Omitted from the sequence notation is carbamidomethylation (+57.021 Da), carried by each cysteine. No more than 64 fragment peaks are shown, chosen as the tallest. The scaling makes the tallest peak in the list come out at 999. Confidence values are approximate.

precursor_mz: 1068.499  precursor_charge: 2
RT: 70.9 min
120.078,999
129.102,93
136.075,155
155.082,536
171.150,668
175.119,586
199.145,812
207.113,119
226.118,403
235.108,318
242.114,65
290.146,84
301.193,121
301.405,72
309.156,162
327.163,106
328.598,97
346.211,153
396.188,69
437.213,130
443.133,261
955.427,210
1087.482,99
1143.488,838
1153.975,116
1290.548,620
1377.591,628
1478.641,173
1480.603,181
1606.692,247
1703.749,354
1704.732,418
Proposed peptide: VVFSPGATSFGMFQNEFDR
Confidence in the match: confident
Alternatives: none
Theoretical neutral mass: 2134.9782 Da
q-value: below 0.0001
Peak assignments:
120.078: imm F
1143.488: y9
199.145: b2
171.150: a2
1377.591: y11
1290.548: y10
175.119: y1
155.082: internal PG
226.118: internal PGA
1703.749: y15
235.108: internal FS
1606.692: y14
955.427: y7
1478.641: y12
346.211: b3
437.213: y3
207.113: internal FS-CO
290.146: y2
242.114: internal SPG

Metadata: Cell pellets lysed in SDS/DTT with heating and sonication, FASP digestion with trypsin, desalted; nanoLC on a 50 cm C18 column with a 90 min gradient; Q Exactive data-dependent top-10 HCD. Sample details: material: cell pellet. Proteins were proteolysed with trypsin. The peptides were measured on Q Exactive.